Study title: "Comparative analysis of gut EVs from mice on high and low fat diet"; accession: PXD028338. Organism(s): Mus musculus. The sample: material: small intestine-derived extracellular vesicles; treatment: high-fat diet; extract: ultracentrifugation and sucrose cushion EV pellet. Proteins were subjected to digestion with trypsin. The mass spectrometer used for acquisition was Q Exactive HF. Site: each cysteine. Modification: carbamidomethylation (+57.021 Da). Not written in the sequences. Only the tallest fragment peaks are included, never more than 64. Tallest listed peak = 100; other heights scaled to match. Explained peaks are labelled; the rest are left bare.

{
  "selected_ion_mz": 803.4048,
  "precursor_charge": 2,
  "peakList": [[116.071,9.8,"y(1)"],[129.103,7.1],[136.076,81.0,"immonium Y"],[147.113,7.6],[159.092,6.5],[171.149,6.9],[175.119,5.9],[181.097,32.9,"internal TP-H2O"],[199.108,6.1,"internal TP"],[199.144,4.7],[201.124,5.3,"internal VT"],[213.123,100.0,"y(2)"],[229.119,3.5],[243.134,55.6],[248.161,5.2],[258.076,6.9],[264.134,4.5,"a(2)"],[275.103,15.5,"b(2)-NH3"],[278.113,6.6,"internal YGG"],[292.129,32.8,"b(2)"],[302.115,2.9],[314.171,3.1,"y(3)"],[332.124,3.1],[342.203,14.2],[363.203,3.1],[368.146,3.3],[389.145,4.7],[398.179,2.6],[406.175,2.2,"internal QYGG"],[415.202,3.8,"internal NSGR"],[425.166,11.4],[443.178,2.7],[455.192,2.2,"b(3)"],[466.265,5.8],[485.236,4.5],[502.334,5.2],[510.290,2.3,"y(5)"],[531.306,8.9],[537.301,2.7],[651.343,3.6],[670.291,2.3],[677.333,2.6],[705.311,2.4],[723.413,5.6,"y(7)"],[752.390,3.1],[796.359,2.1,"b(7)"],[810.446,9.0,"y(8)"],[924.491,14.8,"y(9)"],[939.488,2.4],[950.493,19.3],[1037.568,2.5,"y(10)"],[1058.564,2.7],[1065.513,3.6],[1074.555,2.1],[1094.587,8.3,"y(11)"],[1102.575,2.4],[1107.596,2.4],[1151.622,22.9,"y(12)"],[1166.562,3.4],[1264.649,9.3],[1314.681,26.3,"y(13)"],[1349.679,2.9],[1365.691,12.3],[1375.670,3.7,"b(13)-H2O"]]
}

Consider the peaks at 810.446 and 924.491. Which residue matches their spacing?
The separation is 114.045, consistent with asparagine (N) at residue mass 114.043.

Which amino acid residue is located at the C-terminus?
P (proline).

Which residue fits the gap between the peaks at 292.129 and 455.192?
The gap equals 163.063 and corresponds to tyrosine (Y), which has a residue mass of 163.063.

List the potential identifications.
1) YQYGGLNSGRPVTPP, very high, 99%

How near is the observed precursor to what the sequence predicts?
Theoretical m/z 803.4046; mass error +0.2 ppm.

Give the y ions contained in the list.
y1, y2, y3, y5, y7, y8, y9, y10, y11, y12 and y13.

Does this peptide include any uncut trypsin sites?
No missed sites.